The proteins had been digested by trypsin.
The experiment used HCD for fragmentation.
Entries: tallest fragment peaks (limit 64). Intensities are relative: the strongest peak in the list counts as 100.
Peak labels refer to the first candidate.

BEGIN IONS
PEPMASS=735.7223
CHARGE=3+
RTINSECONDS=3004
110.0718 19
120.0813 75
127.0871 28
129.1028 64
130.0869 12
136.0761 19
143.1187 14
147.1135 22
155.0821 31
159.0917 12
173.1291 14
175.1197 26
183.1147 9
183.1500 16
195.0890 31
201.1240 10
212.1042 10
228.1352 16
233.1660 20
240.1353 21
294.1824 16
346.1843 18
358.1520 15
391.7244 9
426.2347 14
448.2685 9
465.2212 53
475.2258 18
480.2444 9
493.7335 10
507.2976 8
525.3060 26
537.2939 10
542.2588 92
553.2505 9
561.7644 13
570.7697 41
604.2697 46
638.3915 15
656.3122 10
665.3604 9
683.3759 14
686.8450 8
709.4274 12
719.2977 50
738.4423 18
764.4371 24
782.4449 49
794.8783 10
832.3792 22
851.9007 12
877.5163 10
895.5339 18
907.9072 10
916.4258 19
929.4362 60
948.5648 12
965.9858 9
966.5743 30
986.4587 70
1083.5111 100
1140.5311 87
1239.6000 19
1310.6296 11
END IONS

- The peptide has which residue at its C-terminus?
  Arginine, R.

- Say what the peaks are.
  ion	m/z
y1	175.12
y3	346.18
y4	475.23
y5	604.27
y6	719.30
y7	832.38
y8	929.44
y8++	465.22
y9	986.46
y9++	493.73
y10	1083.51
y10++	542.26
y11	1140.53
y11++	570.77
y12	1239.60
y13	1310.63
b7	683.38
b8	782.44
b8++	391.72
b9	895.53
b9++	448.27
b10	966.57
y11-H2O++	561.76
b2-H2O	240.14
b7-H2O	665.36
b8-H2O	764.44
b9-H2O	877.52
b10-H2O	948.56
GP-CO internal	127.09
GP internal	155.08
SI-CO internal	173.13
SI-H2O internal	183.11
SI internal	201.12
GPG internal	212.10
GAV internal	228.14
PSIGA internal	426.23
PGPLD internal	480.24
PSIGAV internal	525.31

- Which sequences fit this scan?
  #1 EKPSIGAVIAVGPGPLDEEGNR - 99%